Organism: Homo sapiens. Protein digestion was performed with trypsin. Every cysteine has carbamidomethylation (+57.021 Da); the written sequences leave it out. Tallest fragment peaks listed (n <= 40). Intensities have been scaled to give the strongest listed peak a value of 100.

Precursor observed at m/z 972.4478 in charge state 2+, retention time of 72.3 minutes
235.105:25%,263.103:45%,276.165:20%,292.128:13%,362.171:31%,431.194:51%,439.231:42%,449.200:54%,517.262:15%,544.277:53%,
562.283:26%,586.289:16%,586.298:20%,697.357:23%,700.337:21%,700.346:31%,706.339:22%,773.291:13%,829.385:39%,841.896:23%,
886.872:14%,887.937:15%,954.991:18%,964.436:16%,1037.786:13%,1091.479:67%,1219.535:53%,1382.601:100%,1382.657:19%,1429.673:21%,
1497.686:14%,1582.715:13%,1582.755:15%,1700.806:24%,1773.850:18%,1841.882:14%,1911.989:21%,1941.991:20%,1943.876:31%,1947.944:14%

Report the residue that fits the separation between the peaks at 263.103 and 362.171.
The step is 99.068; valine (V) has residue mass 99.068 and matches it.

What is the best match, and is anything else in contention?
DFVSLYQDFENFYTR (confidence 99%)

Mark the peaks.
ion	m/z
a2	235.105
b2	263.103
y2	276.165
YQ internal	292.128
b3	362.171
b4-H2O	431.194
y3	439.231
b4	449.200
b5-H2O	544.277
b5	562.283
y4	586.298
y5	700.337
y6	829.385
y8	1091.479
y9	1219.535
y10	1382.601
y12	1582.715
prec	1943.876